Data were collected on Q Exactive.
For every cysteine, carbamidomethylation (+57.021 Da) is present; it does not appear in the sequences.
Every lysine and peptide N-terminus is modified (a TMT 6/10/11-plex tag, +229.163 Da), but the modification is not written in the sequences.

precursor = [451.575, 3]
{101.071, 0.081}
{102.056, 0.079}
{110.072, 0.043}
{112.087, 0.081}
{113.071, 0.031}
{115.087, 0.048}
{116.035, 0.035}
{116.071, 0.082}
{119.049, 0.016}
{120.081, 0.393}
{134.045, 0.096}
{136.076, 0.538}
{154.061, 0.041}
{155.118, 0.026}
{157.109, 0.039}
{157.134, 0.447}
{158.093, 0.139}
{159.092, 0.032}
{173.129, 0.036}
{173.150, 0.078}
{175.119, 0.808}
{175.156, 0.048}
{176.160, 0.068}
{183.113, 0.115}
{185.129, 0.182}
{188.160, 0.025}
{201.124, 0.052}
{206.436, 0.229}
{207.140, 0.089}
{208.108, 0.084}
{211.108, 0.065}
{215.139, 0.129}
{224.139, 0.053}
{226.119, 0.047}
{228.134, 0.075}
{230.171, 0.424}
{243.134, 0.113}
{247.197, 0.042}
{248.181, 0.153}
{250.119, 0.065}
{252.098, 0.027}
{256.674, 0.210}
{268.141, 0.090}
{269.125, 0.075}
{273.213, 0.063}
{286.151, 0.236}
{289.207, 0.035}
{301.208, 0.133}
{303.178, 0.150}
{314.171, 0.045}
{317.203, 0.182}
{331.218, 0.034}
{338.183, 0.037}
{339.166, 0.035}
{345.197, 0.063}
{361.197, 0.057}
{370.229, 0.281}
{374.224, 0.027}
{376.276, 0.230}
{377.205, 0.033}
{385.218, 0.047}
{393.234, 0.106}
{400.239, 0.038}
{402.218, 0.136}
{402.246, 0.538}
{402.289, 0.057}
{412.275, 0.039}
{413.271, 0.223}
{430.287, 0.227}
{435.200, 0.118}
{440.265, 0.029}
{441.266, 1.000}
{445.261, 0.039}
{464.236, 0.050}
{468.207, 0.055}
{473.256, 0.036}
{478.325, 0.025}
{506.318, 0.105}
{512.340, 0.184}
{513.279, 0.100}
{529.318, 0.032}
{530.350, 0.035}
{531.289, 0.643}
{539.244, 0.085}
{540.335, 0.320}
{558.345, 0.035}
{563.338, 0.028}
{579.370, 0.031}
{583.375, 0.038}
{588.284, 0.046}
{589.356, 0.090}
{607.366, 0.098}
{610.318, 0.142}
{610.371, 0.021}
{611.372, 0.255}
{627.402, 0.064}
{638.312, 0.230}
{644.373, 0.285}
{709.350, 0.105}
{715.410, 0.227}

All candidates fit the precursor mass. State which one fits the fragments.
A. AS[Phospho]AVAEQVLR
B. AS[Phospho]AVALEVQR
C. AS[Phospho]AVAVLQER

Candidate B, AS[Phospho]AVALEVQR.

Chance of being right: 99%
Peak assignments: imm(Q) 101.071, imm(E) 102.056, imm(R-NH3) 112.087, y1-H2O 157.109, int(AL-CO) 157.134, y1-NH3 158.093, y1 175.119, int(AL) 185.129, int(LE-CO) 215.139, int(VQ) 228.134, tag ion 230.171, int(LE) 243.134, a1 273.213, y2-NH3 286.151, b1 301.208, y2 303.178, int(ALE) 314.171, b2-H3PO4 370.229, y3-NH3 385.218, y3 402.246, b3-H3PO4 441.266, b2 468.207, y4-H2O 513.279, y4 531.289, b3 539.244, b4-H3PO4 540.335, a4 610.318, b5-H3PO4 611.372, b4 638.312, y5 644.373, b5 709.350, y6 715.410